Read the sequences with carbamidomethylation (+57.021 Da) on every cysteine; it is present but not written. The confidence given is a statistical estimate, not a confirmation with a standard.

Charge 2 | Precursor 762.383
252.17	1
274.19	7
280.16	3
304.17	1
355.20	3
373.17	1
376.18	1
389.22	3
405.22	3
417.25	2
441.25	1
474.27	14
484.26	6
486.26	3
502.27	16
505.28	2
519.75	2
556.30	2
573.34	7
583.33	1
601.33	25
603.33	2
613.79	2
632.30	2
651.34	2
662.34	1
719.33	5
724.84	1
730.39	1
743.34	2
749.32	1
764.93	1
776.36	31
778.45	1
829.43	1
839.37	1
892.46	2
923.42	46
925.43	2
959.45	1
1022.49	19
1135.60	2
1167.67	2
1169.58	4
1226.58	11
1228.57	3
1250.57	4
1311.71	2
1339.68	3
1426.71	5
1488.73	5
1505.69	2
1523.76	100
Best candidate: PSLGFVFGSQDDVR 0.99
Formula: C68H102N18O22
Theoretical neutral mass: 1522.7416 Da
Cleavages seen: 11 of 13
Observed mass: 1522.751 Da
Stretches of unproven order: Q10-D11, V13-R14
Fragment matches: 274.19 y2; 280.16 b3-H2O; 304.17 int GFV; 355.20 b4; 389.22 y3; 417.25 int LGFV; 474.27 a5; 484.26 b5-H2O; 502.27 b5; 573.34 a6; 583.33 b6-H2O; 601.33 b6; 613.79 y11^2+; 632.30 y5; 719.33 y6; 730.39 b7-H2O; 776.36 y7; 892.46 b9; 923.42 y8; 1022.49 y9; 1169.58 y10; 1226.58 y11; 1250.57 b12; 1339.68 y12; 1426.71 y13; 1523.76 prec

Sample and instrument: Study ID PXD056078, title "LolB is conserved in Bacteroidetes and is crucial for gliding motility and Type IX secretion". Taxonomy: Flavobacterium johnsoniae. Digestion protease: trypsin. The data come from timsTOF Pro.